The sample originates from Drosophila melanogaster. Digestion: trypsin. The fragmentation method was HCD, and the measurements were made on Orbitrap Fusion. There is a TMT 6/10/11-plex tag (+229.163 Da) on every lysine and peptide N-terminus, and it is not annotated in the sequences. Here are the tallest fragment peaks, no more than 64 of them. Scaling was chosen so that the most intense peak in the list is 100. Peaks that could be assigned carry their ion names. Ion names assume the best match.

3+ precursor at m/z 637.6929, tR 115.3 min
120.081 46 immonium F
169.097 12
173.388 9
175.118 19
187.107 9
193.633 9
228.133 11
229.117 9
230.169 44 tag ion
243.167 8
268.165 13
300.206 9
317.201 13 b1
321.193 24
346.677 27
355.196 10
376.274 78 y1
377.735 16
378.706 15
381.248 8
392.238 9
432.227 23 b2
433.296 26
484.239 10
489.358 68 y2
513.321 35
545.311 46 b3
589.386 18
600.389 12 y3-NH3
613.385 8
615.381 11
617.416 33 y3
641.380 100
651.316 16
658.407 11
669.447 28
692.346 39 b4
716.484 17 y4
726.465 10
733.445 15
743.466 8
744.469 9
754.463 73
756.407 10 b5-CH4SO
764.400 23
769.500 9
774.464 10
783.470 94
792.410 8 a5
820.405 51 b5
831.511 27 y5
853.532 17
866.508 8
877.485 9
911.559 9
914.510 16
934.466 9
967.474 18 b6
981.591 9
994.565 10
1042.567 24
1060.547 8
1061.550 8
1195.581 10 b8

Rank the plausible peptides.
SDIM[+15.9949]QFLDVQLK (prob. 0.99)